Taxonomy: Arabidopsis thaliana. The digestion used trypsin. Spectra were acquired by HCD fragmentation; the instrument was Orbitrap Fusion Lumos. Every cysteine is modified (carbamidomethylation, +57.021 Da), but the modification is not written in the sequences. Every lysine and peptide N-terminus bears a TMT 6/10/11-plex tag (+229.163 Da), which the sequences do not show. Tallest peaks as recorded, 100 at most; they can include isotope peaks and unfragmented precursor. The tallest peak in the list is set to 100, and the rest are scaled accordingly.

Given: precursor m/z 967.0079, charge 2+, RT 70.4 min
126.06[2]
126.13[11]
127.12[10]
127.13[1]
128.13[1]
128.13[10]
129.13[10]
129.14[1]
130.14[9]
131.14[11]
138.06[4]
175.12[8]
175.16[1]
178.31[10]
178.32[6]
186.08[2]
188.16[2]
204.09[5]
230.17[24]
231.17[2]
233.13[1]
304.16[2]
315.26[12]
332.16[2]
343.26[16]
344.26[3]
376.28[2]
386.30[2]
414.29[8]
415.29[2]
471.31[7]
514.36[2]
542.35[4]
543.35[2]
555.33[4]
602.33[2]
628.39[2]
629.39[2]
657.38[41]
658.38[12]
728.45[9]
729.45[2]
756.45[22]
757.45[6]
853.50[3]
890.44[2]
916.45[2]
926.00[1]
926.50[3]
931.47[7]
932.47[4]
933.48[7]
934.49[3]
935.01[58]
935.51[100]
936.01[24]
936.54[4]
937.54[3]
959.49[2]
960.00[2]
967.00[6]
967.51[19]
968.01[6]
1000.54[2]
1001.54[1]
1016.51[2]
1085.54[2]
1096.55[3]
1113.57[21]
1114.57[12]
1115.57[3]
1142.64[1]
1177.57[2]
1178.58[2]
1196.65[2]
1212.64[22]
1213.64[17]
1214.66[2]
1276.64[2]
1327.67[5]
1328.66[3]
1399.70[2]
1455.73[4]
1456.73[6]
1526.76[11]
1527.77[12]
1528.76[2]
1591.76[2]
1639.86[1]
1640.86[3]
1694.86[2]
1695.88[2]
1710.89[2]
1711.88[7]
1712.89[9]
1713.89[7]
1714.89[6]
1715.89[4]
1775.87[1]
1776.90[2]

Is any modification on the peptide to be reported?
Yes: oxidation on M8.

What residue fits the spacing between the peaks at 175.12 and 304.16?
That is a gap of 129.04, so it matches glutamate (E) (residue mass 129.04).

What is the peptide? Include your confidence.
IAGADVPM[+15.9949]PYAANLER
Estimated confidence: secure, 99%

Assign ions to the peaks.
175.12: y1 | 304.16: y2 | 602.33: y5 | 933.48: y8 | 1177.57: y10 | 1276.64: y11 | 343.26: b1 | 414.29: b2 | 471.31: b3 | 542.35: b4 | 657.38: b5 | 756.45: b6 | 853.50: b7 | 1000.54: b8 | 916.45: y8-NH3 | 1113.57: y10-CH4SO | 1212.64: y11-CH4SO | 1327.67: y12-CH4SO | 1455.73: y14-CH4SO | 1526.76: y15-CH4SO | 936.54: b8-CH4SO | 1196.65: b10-CH4SO | 315.26: a1 | 386.30: a2 | 514.36: a4 | 629.39: a5 | 728.45: a6 | 935.01: precursor-CH4SO²⁺ | 967.00: precursor²⁺ | 332.16: int PYA | 230.17: tag ion | 126.13: tag reporter | 127.12: tag reporter | 127.13: tag reporter | 128.13: tag reporter | 128.13: tag reporter | 129.13: tag reporter | 129.14: tag reporter | 130.14: tag reporter | 131.14: tag reporter | 231.17: tag ion+i | 344.26: b1+i | 415.29: b2+i | 543.35: b4+i | 658.38: b5+i | 729.45: a6+i | 757.45: b6+i | 934.49: y8+i | 935.51: precursor-CH4SO²⁺+i | 936.01: precursor-CH4SO²⁺+2i | 937.54: b8-CH4SO+i | 1001.54: b8+i | 1114.57: y10-CH4SO+i | 1115.57: y10-CH4SO+2i | 1178.58: y10+i | 1213.64: y11-CH4SO+i | 1328.66: y12-CH4SO+i | 1456.73: y14-CH4SO+i | 1527.77: y15-CH4SO+i | 1528.76: y15-CH4SO+2i